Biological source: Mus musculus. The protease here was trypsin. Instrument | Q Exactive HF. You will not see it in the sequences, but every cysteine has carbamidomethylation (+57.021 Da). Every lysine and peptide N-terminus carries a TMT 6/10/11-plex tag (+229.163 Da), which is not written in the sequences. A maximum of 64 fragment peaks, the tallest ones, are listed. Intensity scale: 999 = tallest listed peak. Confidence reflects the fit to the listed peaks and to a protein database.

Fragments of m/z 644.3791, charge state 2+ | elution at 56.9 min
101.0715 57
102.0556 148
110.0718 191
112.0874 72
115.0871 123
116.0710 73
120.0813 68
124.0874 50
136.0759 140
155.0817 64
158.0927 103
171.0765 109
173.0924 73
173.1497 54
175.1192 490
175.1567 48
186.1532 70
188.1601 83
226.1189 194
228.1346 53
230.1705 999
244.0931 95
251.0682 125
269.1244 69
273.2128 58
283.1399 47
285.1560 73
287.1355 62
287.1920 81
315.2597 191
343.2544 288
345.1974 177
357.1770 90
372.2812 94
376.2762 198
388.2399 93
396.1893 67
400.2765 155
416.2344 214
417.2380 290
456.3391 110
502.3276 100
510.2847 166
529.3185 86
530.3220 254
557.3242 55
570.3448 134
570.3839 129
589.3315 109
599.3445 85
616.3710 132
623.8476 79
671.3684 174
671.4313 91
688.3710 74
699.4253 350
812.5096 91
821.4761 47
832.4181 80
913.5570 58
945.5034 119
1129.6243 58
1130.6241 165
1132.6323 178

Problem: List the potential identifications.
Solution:
- LINELTAQ(deam)R [confident]

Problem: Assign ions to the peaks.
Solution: 102.06 [Imm-E], 112.09 [Imm-R-NH3], 158.09 [y1-NH3], 175.12 [y1], 230.17 [tag ion], 287.14 [y2-NH3], 315.26 [a1], 343.25 [b1], 357.18 [int(INE)], 456.34 [b2], 570.38 [b3], 589.33 [y5], 671.43 [a4], 699.43 [b4], 812.51 [b5], 832.42 [y7], 913.56 [b6], 945.50 [y8]

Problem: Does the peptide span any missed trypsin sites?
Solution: None were missed.

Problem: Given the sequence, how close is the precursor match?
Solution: A theoretical m/z of 644.3771 puts the error at +3.1 ppm.

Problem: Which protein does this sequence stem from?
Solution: Myosin-1 (Myh1, Q5SX40), residues 1276 to 1284 (not unique: other genes encoding it, 1).